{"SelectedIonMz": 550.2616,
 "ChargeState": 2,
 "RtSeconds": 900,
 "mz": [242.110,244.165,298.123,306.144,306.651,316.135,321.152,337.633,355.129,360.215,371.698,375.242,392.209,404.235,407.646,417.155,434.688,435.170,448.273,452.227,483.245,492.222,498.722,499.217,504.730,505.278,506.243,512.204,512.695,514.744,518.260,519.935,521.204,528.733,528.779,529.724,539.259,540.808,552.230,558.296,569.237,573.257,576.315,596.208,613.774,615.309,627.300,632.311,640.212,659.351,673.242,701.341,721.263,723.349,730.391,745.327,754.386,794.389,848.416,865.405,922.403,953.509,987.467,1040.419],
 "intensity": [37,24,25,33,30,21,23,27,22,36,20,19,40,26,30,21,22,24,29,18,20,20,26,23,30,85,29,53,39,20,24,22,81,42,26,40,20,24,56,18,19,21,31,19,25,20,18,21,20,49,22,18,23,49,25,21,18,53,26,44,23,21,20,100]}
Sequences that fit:
- AYAAM[Oxidation]ATSAAR [0.99]
Modified residues: oxidation on M5
Elemental formula: C45H74N14O16S
Precursor mass error: -3.8 ppm
Cleavages seen: 6 of 10
Protein: Dihydroxy-acid dehydratase (ilvD, Q57FS2)
Observed mass: 1098.509 Da
Residues whose order the peaks leave open: T7-R11
Peak identities:
* 505.278 = y5
* 576.315 = y6
* 723.349 = y7
* 794.389 = y8
* 865.405 = y9
* 514.744 = y10++
* 306.144 = b3
* 558.296 = y6-H2O
* 659.351 = y7-CH4SO
* 730.391 = y8-CH4SO
* 632.311 = b7-CH4SO

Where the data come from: The biological material was derived from Brucella abortus. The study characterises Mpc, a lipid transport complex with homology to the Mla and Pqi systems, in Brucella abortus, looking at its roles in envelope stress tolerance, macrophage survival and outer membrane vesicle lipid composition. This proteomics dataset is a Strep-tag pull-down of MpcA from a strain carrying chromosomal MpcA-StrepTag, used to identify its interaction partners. The peptides come from proteins digested with trypsin. Instrument | timsTOF Pro.